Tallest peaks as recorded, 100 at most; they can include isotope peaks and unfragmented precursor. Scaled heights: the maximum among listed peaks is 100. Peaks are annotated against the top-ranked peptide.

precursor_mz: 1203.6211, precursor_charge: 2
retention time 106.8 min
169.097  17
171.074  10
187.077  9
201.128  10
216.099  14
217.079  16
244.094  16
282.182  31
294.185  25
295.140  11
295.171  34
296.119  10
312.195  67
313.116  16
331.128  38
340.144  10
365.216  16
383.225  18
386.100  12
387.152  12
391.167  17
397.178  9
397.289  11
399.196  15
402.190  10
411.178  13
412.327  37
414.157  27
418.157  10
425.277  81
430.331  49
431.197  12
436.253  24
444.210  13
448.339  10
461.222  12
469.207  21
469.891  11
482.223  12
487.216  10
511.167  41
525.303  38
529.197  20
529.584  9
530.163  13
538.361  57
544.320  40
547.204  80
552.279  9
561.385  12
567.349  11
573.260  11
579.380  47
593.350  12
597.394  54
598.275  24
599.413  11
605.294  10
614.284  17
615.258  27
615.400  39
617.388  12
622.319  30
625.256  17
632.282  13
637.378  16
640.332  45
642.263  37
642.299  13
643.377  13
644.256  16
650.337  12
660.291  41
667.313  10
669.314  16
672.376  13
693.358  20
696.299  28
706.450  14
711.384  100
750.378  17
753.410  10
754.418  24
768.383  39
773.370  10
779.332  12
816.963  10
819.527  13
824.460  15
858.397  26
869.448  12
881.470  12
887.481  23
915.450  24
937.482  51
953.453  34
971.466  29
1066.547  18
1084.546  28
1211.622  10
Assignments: [(295.171, "y2 +YL"), (217.079, "b2 +SE"), (331.128, "b3 +N"), (547.204, "b5 +TD"), (660.291, "b6 +I"), (858.397, "b8 +PT"), (971.466, "b9 +L"), (1084.546, "b10 +L"), (667.313, "y6-H2O"), (313.116, "b3-H2O"), (414.157, "b4-H2O"), (529.197, "b5-H2O"), (530.163, "b5-NH3"), (642.263, "b6-H2O"), (953.453, "b9-H2O"), (1066.547, "b10-H2O")]
Peptide call: SENTDIPTLLIPAITAADAGFYL
Reliability: 70%
Neutral mass: 2405.228 Da

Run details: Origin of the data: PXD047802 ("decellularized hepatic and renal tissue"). Sample organism: Mus musculus. For digestion, trypsin was used. The data come from impact II.